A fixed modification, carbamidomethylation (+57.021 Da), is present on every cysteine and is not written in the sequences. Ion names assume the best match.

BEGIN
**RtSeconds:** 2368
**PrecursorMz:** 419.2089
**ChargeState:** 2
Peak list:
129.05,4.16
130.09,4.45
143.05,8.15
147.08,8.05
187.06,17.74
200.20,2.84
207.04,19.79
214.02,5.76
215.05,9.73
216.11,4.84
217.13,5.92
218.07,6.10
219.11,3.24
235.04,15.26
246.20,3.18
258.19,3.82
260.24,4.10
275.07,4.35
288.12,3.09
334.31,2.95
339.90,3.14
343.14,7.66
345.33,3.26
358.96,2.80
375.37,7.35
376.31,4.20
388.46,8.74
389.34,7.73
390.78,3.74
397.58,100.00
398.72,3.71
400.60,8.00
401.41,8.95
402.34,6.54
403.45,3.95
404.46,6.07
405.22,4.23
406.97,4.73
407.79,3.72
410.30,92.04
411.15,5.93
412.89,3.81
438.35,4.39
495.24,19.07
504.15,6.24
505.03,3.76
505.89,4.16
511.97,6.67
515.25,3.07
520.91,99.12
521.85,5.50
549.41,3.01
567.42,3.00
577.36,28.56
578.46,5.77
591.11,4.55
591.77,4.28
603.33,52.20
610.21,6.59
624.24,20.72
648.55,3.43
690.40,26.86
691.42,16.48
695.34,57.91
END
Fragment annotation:
147.08,y1
218.07,y2
275.07,y3
495.24,y5
624.24,y6
695.34,y7
143.05,b1
214.02,b2
343.14,b3
129.05,y1-H2O
130.09,y1-NH3
410.30,precursor-H2O++
Leading candidate: (carb)-VAEGYGAK
Confidence in the match: 90%
Lower-ranked matches: none
Modifications: carbamylation on the N-terminus; Mass error: +0.5 ppm; Share of listed intensity explained: 29%; Bonds covered: 6 of 7; From protein: 3D-(3,5/4)-trihydroxycyclohexane-1,2-dione hydrolase (iolD, P42415); Organism: Bacillus subtilis; Neutral mass: 836.403 Da

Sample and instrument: Derived from Bacillus subtilis subsp. subtilis str. 168. Conditions of this sample: strain: 168 trp+; material: cells; extract: Lys-C digest; method: LTQ Orbitrap Elite, CID. Fragmentation method: CID. Low-resolution MS/MS; allow 0.5 m/z on fragment masses.